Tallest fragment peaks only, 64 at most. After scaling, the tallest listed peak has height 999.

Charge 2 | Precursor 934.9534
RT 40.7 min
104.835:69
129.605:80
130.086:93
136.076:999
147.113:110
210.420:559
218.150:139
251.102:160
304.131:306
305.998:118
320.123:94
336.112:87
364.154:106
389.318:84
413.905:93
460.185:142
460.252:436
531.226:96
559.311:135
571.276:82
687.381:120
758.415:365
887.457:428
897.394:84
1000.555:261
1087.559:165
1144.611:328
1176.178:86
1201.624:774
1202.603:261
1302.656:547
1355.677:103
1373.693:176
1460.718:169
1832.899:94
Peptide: ASYSSATGGSLEAQVNQAK (prob. 0.99)
Elemental formula: C77H125N23O31
Error: +0.6 ppm
Explained intensity: 73%
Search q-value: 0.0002
Source protein: Lipoprotein (CD630_24060, Q181Z0)
Protein positions: 110-128
Order not fixed by the main ion series: A1-S4, N16-Q17
Interpreted peaks: y1-17 (130.086); Y immonium (136.076); y1 (147.113); y2 (218.150); int(SY) (251.102); b3-18 (304.131); y4 (460.252); y5 (559.311); y6 (687.381); y7 (758.415); y8 (887.457); y9 (1000.555); y10 (1087.559); y11 (1144.611); y12 (1201.624); y13 (1302.656); y14-18 (1355.677); y14 (1373.693); y15 (1460.718)

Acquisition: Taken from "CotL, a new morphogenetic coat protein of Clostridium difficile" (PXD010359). organism=Clostridioides difficile 630. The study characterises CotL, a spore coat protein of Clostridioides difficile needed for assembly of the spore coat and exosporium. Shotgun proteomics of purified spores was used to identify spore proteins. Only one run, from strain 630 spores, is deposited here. Sample details: strain: 630; material: spores; extract: total spore proteins, urea 8 M. Peptides were generated by digestion with trypsin. Instrument used: Q Exactive HF. Fragmentation used: HCD.